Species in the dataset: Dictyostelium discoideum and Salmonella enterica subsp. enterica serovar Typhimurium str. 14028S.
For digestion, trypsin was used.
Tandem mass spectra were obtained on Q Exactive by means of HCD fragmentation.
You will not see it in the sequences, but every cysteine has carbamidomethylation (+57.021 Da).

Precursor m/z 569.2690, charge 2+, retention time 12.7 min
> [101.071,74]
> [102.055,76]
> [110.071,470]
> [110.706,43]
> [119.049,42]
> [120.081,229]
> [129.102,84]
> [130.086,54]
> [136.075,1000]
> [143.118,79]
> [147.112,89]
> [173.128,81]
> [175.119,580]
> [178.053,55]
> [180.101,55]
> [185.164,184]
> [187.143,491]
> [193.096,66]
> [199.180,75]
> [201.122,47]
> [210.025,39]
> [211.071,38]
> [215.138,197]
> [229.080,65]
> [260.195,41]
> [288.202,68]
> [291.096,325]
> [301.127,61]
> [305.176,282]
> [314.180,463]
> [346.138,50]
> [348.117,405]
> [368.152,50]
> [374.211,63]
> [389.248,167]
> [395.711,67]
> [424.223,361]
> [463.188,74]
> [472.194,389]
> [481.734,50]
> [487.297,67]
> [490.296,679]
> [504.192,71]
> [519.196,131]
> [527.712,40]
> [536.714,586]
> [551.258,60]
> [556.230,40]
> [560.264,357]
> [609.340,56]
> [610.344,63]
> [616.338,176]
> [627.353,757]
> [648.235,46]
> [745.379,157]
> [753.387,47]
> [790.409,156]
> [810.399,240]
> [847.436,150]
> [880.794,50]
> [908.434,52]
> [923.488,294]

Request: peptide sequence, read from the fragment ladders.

Converting the precursor at m/z 569.2690 (2+) to neutral mass gives 1136.523 Da.

In the y series, reading runs from the C-terminus and begins at water plus a proton (19.018):
y1 175.119: +156.101 = R
y2 288.202: +113.083 = L/I
y3 389.248: +101.046 = T
y4 490.296: +101.048 = T
y5 627.353: +137.057 = H
y6 790.409: +163.056 = Y
y7 847.436: +57.027 = G
Last y -> MH+ (whole peptide): 290.09 = residues left unassigned

b-ion ladder, read starting at the N-terminus, from a single proton (1.007):
b 291.096: +290.089 = residues left unassigned
b 348.117: +57.021 = G
b 648.235: +300.118 = tentatively H + Y, or N + W, order unknown

Together the steps give (290.089 Da)GYHTTLR, with each open stretch written as its mass. Read L as L or I.

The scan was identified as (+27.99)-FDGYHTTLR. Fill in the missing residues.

290.089 Da is (+27.99)-FD, whose residues add up to 290.090.
Whole peptide: calculated 1136.525 Da, measured 1136.523.

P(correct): 90%
Assigned peaks: 175.12 (y1+), 288.20 (y2+), 389.25 (y3+), 490.30 (y4+), 627.35 (y5+), 314.18 (y5++), 790.41 (y6+), 395.71 (y6++), 847.44 (y7+), 424.22 (y7++), 481.73 (y8++), 291.10 (b2+), 348.12 (b3+), 648.24 (b5+), 609.34 (y5-H2O+), 305.18 (y5-H2O++), 560.26 (precursor-H2O++), 187.14 (internal TL-CO), 215.14 (internal TL), 301.13 (internal YH), 110.07 (imm. H), 120.08 (imm. F), 136.08 (imm. Y)